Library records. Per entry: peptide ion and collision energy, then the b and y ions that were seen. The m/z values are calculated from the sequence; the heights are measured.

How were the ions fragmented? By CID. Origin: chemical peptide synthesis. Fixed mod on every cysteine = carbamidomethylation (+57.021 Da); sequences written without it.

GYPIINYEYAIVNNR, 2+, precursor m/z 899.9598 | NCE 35
289.16 (1) y2+,
318.14 (2) b3+,
403.20 (12) y3+,
431.23 (3) b4+,
502.27 (20) y4+,
544.31 (6) b5+,
615.36 (14) y5+,
658.36 (2) b6+,
686.39 (13) y6+,
789.92 (100) y13++,
821.42 (4) b7+,
849.46 (15) y7+,
950.46 (3) b8+,
978.50 (16) y8+,
1113.53 (5) b9+,
1141.56 (14) y9+,
1184.56 (6) b10+,
1255.61 (27) y10+,
1297.65 (10) b11+,
1368.69 (13) y11+,
1396.71 (6) b12+,
1481.77 (2) y12+

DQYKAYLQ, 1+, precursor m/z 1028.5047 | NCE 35
407.16 (7) b3+,
494.26 (1) y4+,
535.25 (7) b4+,
606.29 (22) b5+,
622.36 (9) y5+,
769.35 (46) b6+,
785.42 (11) y6+,
882.44 (100) b7+,
913.48 (14) y7+

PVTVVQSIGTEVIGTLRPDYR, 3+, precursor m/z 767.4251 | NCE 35
298.18 (7) b3+,
338.18 (29) y2+,
397.24 (7) b4+,
410.23 (1) y6++,
489.26 (2) y8++,
496.31 (9) b5+,
550.26 (2) y4+,
595.34 (3) y10++,
624.37 (8) b6+,
659.86 (2) y11++,
706.36 (3) y5+,
710.38 (10) y12++,
711.40 (9) b7+,
738.89 (54) y13++,
795.44 (12) y14++,
819.45 (35) y6+,
824.49 (3) b8+,
838.95 (45) y15++,
876.01 (6) b17++,
881.51 (4) b9+,
902.98 (65) y16++,
920.49 (1) y7+,
952.52 (77) y17++,
982.56 (22) b10+,
1002.05 (31) y18++,
1052.57 (100) y19++,
1063.58 (7) b20++,
1102.11 (6) y20++,
1111.60 (1) b11+,
1323.75 (1) b13+

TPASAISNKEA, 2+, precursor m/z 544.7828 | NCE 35
199.11 (5) b2+,
219.10 (3) y2+,
270.14 (11) b3+,
347.19 (4) y3+,
357.18 (7) b4+,
410.21 (14) y8++,
428.21 (15) b5+,
435.74 (6) b9++,
445.73 (2) y9++,
461.24 (8) y4+,
494.26 (24) y10++,
500.26 (100) b10++,
548.27 (1) y5+,
628.33 (4) b7+,
661.35 (27) y6+,
732.39 (14) y7+,
742.37 (5) b8+,
819.42 (18) y8+,
870.47 (22) b9+,
890.46 (11) y9+,
999.51 (3) b10+

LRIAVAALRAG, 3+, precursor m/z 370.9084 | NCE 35
147.08 (3) y2+,
208.63 (9) y4++,
227.66 (4) b4++,
244.15 (56) y5++,
270.19 (2) b2+,
277.19 (29) b5++,
279.67 (81) y6++,
303.18 (33) y3+,
312.71 (62) b6++,
329.21 (9) y7++,
348.23 (97) b7++,
364.72 (2) y8++,
383.28 (1) b3+,
404.77 (26) b8++,
416.26 (100) y4+,
454.31 (21) b4+,
482.82 (22) b9++,
487.30 (82) y5+,
518.34 (5) b10++,
553.38 (67) b5+,
558.34 (37) y6+,
624.42 (29) b6+,
657.40 (1) y7+,
695.46 (9) b7+

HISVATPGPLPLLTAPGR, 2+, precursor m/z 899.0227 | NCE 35
329.19 (4) y3+,
338.18 (1) b3+,
400.23 (2) y4+,
437.25 (3) b4+,
501.28 (3) y5+,
508.29 (10) b5+,
592.35 (6) b12++,
594.86 (4) y12++,
609.34 (21) b6+,
614.36 (4) y6+,
645.38 (2) y13++,
706.39 (1) b7+,
727.45 (4) y7+,
763.41 (4) b8+,
773.95 (1) y16++,
811.97 (2) b17++,
824.50 (15) y8+,
830.49 (2) y17++,
860.46 (1) b9+,
973.55 (5) b10+,
1034.64 (6) y10+,
1091.66 (7) y11+,
1183.68 (2) b12+,
1188.71 (100) y12+,
1289.76 (23) y13+,
1296.77 (3) b13+,
1360.79 (13) y14+,
1397.82 (3) b14+,
1459.86 (4) y15+,
1468.85 (4) b15+,
1546.90 (21) y16+

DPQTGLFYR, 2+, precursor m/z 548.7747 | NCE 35
175.12 (8) y1+,
213.09 (9) b2+,
338.18 (27) y2+,
341.15 (10) b3+,
442.19 (69) b4+,
442.73 (15) y7++,
485.25 (56) y3+,
491.26 (63) y8++,
499.21 (13) b5+,
598.33 (20) y4+,
612.30 (21) b6+,
655.36 (100) y5+,
756.40 (77) y6+,
759.37 (13) b7+,
884.46 (19) y7+,
922.43 (7) b8+

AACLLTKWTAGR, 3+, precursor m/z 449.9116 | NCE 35
143.08 (6) b2+,
175.12 (1) y1+,
202.62 (3) y4++,
232.14 (7) y2+,
295.66 (8) y5++,
303.18 (44) y3+,
359.70 (8) y6++,
379.72 (20) b7++,
404.23 (35) y4+,
410.23 (15) y7++,
416.20 (12) b4+,
466.77 (24) y8++,
472.75 (22) b8++,
523.31 (35) y9++,
529.28 (12) b5+,
558.80 (5) b10++,
587.31 (2) b11++,
590.30 (31) y5+,
603.33 (100) y10++,
630.33 (14) b6+,
638.85 (13) y11++,
758.42 (11) b7+,
944.50 (2) b8+